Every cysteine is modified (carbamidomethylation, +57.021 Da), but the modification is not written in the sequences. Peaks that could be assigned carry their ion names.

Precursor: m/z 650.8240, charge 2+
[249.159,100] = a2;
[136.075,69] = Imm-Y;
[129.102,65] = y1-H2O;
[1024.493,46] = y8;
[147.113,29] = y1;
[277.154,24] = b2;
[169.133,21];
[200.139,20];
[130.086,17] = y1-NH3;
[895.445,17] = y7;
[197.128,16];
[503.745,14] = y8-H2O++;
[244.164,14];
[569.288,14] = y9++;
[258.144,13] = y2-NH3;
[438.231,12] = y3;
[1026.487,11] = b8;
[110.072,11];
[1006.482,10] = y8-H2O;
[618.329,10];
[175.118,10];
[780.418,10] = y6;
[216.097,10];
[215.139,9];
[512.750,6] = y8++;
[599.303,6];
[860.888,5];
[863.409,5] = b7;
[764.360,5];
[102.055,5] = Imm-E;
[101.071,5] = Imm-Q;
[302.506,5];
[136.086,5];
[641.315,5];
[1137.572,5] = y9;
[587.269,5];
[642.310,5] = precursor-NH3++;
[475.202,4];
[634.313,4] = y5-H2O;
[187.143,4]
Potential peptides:
1. YIEDKDVYQK	very strong
PTMs: none | Chemical formula: C59H89N13O20 | Precursor error: -0.9 ppm | Intensity explained: 75% | Bond coverage: 7 of 9 | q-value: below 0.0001 | Observed mass: 1299.633 Da | Order not fixed by the main ion series: K5-V7

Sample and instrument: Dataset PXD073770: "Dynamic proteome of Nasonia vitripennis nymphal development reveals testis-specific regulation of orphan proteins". organism=Nasonia vitripennis. Digest: trypsin. The peptides were measured on Q Exactive HF.